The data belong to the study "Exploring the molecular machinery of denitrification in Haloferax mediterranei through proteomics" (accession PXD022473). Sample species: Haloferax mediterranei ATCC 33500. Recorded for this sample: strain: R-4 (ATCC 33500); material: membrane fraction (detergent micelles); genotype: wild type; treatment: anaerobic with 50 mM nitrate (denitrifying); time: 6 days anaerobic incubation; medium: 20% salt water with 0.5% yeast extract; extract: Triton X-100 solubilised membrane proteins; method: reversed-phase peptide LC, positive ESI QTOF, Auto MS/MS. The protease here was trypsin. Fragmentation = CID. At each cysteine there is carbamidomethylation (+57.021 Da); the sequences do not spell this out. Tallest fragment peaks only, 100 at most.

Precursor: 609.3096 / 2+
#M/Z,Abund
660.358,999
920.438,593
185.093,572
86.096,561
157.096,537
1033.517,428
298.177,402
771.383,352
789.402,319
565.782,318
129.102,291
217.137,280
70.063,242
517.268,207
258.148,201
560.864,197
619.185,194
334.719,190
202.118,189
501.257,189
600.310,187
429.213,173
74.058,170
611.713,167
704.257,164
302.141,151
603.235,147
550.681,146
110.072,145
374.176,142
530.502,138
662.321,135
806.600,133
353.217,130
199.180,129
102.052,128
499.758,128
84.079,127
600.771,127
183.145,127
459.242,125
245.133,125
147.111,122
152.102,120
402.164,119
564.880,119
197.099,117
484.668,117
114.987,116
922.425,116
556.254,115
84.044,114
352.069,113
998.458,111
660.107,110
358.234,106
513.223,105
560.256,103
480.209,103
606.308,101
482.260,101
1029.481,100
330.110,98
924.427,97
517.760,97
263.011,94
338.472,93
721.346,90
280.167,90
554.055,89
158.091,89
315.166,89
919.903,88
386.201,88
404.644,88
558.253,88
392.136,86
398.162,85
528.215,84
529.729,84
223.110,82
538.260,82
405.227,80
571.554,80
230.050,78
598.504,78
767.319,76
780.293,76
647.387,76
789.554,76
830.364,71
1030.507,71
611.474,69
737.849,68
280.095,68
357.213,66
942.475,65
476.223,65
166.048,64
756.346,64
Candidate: SPLMEPTSVEK [firm, 99%]
Molecular formula: C52H88N12O19S
Precursor error: +3.0 ppm
Explained intensity: 50%
Backbone bonds with an ion: 8 of 10
Source protein: Proteasome subunit alpha (psmA, I3R3K5)
Protein positions: 58-68
Neutral mass: 1216.605 Da
Stretches of unproven order: P6-T7, S8-V9
Ion assignments: 70.063 (immonium P), 74.058 (immonium T), 84.044 (immonium E-H2O), 86.096 (immonium L/I), 129.102 (y1-H2O), 147.111 (y1), 157.096 (a2), 185.093 (b2), 217.137 (LM-CO internal), 245.133 (LM internal), 258.148 (y2-H2O), 280.167 (b3-H2O), 298.177 (b3), 357.213 (y3-H2O), 374.176 (LME internal), 386.201 (y7-H2O²⁺), 429.213 (b4), 517.268 (y9²⁺), 558.253 (b5), 565.782 (y10²⁺), 600.310 (precursor-H2O²⁺), 660.358 (y6), 756.346 (b7), 771.383 (y7-H2O), 789.402 (y7), 920.438 (y8), 942.475 (b9), 1033.517 (y9)